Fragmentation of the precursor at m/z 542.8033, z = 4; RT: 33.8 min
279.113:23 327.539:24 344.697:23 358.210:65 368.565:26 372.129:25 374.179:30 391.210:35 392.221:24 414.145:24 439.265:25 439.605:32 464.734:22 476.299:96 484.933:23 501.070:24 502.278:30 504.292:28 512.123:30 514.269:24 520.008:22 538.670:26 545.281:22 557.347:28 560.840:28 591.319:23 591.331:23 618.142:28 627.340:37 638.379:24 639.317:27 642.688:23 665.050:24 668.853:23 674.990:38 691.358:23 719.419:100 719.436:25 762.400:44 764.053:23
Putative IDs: {"SRFLSKPIFAKMAFWNPK": "90%"}
Modified residues: none
Calculated mass: 2167.1765 Da
Error: +3.5 ppm
Intensity explained: 40%
Cleavages seen: 8 of 17
From protein: Glutathione S-transferase Mu 2 (Gstm2, P15626)
Protein positions: 201-218
Organism: Mus musculus
Precursor neutral mass: 2167.184 Da
Order not fixed by the main ion series: S1-F3, P7-K11, F14-W15, N16-K18
Annotated peaks: y3+ (358.210), b3-NH3+ (374.179), b3+ (391.210), a4+ (476.299), b4+ (504.292), internal-PIFAK (557.347), b5+ (591.319), b11++ (638.379), y5+ (691.358), b6+ (719.419), y6+ (762.400)

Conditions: Species of origin: Mus musculus. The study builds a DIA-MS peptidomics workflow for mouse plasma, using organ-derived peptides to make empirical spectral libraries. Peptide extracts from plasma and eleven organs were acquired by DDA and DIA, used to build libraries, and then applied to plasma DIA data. The sample: material: pancreas; extract: endogenous peptide extract. These are peptides measured without any protease digest. Instrument: timsTOF HT.